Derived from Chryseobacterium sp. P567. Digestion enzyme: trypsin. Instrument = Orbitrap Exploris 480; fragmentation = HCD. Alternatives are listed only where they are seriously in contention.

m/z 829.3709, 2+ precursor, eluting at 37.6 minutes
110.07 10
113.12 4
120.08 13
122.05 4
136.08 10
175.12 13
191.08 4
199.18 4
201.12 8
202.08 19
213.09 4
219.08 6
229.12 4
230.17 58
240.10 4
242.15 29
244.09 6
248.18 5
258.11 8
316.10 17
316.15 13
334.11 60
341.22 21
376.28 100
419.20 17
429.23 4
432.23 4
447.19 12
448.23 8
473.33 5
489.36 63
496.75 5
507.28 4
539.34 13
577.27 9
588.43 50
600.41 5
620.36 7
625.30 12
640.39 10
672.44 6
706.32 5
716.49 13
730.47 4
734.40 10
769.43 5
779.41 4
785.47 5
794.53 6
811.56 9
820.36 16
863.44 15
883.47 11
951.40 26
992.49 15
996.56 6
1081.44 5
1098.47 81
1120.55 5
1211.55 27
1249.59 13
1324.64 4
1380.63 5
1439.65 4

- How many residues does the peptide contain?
  Peptide length = 13 residues.

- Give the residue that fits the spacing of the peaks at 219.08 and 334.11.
  The gap equals 115.03 and corresponds to aspartate (D), which has a residue mass of 115.03.

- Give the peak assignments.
  175.12 y1
448.23 y3
577.27 y4
706.32 y5
820.36 y6
951.40 y7
1098.47 y8
1211.55 y9
1324.64 y10
1439.65 y11
219.08 b2
334.11 b3
447.19 b4
1081.44 y8-NH3
316.10 b3-H2O
191.08 a2
419.20 a4
316.15 SDL internal
429.23 SDLI internal
120.08 Imm-F

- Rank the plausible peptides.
  MSDLIFMNEESWR
Estimated confidence: 99%